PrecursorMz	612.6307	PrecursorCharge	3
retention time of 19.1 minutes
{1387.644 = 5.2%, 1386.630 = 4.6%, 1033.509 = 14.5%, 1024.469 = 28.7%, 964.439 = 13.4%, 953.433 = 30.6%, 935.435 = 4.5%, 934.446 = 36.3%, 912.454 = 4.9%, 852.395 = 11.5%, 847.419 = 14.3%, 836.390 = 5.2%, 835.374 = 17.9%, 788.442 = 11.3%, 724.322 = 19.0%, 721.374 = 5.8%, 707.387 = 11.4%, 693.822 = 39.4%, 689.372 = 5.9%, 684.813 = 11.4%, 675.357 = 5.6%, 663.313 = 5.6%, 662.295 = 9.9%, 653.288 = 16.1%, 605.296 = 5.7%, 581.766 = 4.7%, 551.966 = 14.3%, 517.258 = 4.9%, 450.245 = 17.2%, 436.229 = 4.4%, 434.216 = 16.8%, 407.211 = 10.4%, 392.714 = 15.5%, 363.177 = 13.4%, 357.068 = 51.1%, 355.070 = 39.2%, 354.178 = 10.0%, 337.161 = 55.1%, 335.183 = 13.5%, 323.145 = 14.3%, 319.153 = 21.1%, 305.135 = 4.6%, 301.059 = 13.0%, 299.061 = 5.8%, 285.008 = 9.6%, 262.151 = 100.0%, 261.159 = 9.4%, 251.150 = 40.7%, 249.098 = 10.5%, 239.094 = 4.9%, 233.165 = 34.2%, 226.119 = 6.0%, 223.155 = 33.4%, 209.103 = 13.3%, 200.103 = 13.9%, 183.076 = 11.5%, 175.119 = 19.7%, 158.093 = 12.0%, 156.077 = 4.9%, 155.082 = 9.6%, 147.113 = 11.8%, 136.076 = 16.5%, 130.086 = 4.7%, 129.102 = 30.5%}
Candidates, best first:
#1 AQHLPGAHATQAFEDSR: 0.99
PTMs: none
Chemical formula: C78H118N26O26
Error: -0.4 ppm
Intensity explained: 51%
Bonds covered: 10 of 16
What each peak is: 262.15 [y2], 337.16 [b3], 251.15 [int HL], 693.82 [y13++], 223.16 [int HL-CO], 953.43 [y8], 1024.47 [y9], 319.15 [b3-H2O], 175.12 [y1], 724.32 [y6], 450.25 [b4], 434.22 [int PGAHA], 653.29 [y5], 200.10 [b2], 363.18 [int PGAH], 209.10 [int AH], 158.09 [y1-NH3], 183.08 [b2-NH3], 684.81 [y13-H2O++], 155.08 [int PG], 226.12 [int PGA], 675.36 [b7], 1387.64 [y13 13C], 1386.63 [y13]

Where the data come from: The peptides result from digestion with trypsin. MS used: Q Exactive.